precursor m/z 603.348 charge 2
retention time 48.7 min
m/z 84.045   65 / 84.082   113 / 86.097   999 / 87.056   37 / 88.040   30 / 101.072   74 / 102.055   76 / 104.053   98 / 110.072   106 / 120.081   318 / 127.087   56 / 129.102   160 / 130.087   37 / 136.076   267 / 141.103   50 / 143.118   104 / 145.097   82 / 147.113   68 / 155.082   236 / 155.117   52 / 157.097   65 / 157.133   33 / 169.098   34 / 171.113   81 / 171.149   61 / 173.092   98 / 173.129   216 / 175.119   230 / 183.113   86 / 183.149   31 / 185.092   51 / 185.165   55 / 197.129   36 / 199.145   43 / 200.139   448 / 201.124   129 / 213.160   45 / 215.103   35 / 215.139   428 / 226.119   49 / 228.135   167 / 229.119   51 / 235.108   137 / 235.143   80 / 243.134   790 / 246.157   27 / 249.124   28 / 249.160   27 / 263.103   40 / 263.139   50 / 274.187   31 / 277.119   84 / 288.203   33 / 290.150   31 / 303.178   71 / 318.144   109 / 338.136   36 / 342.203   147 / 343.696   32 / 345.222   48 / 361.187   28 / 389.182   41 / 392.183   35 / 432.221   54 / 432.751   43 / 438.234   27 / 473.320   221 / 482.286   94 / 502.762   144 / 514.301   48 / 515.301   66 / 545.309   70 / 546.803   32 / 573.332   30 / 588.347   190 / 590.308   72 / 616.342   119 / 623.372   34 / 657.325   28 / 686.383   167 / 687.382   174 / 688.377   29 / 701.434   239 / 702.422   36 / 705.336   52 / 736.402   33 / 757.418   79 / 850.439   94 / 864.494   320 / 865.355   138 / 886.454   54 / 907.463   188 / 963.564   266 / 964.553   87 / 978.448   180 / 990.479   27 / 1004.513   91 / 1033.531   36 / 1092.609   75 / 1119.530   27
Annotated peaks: y1 +K at 147.113, y4 +GLR at 473.320, y5 +D at 588.347, y6 +L at 701.434, y7 +Y at 864.494, y7++ at 432.751, y8 +V at 963.564, y8++ at 482.286, y9 +E at 1092.609, y9++ at 546.803, b2 +IE at 243.134, b3 +V at 342.203, y1-H2O at 129.102, y1-NH3 at 130.087, a2 at 215.139, int. EVY at 392.183, immonium E-H2O at 84.045, immonium K-NH3 at 84.082, immonium L/I at 86.097, immonium D at 88.040, immonium E at 102.055, immonium Y at 136.076
Matches:
1. IEVYLDGLRK: 0.99
PTMs: none
Intensity explained: 42%
Cleavages seen: 7 of 9
Taxon: Myxococcus xanthus
Measured neutral mass: 1204.681 Da

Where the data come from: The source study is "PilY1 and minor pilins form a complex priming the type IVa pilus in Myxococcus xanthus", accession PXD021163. Organism of origin: Myxococcus xanthus DK 1622. Sample details: strain: DK1622 derivative. Digestion of the proteins employed trypsin. Spectrometer: Q Exactive.